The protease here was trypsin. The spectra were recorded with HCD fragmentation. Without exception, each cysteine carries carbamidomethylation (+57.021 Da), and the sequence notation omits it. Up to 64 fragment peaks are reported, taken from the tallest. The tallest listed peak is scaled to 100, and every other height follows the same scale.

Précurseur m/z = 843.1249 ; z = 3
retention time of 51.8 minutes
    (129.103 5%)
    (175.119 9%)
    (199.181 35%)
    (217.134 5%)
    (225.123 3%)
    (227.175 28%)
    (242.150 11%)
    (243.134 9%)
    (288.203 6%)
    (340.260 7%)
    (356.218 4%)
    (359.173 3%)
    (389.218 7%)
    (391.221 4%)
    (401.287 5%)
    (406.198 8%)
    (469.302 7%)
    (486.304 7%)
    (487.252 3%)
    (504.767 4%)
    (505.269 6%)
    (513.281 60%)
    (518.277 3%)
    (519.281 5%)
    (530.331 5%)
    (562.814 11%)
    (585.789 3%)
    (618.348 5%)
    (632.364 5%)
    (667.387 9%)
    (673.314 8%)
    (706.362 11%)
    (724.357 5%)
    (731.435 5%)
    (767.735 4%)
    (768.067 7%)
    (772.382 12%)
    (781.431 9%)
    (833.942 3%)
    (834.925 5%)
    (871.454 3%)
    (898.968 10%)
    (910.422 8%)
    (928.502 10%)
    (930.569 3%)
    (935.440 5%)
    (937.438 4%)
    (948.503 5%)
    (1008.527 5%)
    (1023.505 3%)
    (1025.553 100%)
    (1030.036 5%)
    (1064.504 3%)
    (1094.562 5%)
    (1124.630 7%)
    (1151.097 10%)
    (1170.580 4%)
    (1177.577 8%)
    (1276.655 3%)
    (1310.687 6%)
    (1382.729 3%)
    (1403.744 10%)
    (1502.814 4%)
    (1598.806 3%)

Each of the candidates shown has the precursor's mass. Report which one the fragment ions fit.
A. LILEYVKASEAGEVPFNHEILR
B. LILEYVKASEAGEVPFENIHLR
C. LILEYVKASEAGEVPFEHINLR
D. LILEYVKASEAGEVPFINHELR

A, LILEYVKASEAGEVPFNHEILR. b and y ion matches: 27 for A, 24 for B, 24 for C and 24 for D.

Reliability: confident
Peak labels: 175.119: y1, 199.181: a2, 225.123: internal LE-18, 227.175: b2, 243.134: internal LE, 288.203: y2, 340.260: b3, 356.218: internal ILE, 359.173: internal PFN, 391.221: y6^2+, 401.287: y3, 406.198: internal LEY, 469.302: b4, 504.767: y8-17^2+, 505.269: internal LEYV, 513.281: y8^2+, 519.281: internal ILEY, 530.331: y4, 562.814: y9^2+, 632.364: b5, 667.387: y5, 731.435: b6, 767.735: y20^3+, 768.067: y20^3+ M+1, 781.431: y6, 834.925: y15^2+, 898.968: y16^2+, 928.502: y7, 930.569: b8, 948.503: y17^2+, 1008.527: y8-17, 1025.553: y8, 1030.036: y18^2+, 1094.562: y19^2+, 1124.630: y9, 1151.097: y20^2+, 1310.687: y11, 1403.744: b13, 1502.814: b14